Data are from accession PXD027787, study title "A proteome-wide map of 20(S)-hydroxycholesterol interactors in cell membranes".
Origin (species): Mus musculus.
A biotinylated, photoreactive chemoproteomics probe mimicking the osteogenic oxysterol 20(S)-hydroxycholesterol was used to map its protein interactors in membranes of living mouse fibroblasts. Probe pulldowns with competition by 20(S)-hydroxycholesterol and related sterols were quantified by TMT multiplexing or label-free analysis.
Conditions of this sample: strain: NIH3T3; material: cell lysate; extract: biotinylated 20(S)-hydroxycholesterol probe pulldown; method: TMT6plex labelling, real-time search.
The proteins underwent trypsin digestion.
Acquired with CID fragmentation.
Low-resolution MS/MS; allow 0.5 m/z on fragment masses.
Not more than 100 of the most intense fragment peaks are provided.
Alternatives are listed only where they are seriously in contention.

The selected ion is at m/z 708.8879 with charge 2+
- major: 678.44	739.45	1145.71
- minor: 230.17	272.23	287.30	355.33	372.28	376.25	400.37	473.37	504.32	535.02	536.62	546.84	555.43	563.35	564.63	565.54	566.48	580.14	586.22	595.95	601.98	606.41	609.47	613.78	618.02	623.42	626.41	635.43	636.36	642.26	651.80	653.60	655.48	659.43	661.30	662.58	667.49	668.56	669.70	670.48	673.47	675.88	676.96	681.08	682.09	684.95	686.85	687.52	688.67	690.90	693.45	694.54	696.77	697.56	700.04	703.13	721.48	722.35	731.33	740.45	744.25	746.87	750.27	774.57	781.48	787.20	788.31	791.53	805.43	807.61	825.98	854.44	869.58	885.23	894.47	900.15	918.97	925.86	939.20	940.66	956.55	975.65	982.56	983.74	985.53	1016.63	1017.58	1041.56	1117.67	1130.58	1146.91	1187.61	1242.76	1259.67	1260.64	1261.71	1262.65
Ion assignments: y_2 +PR = 272.23; y_5 +PQE = 626.41; y_6 +L = 739.45; y_7 +D = 854.44; y_8 +Y = 1017.58; y_9 +L = 1130.58; b_2 +[TMT6plex]-GL = 400.37; b_3 +Y = 563.35; b_4 +D = 678.44; b_5 +L = 791.53; b_7 +PQ = 1016.63; b_8 +E = 1145.71; b_9 +P = 1242.76; y_6-H2O = 721.48; a_8 = 1117.67; precursor-H2O^2+ = 700.04; y_6-H2O isotope = 722.35; y_6 isotope = 740.45; b_8 isotope = 1146.91
Interpretation: [TMT6plex]-GLYDLPQEPR, 99%
Formula: C61[13C]4H102N15[15N]O19
Theoretical neutral mass: 1415.7612 Da
Matched intensity: 55%
Backbone bonds with an ion: 8 of 9
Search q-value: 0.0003
Residues the ladder does not order: P6-Q7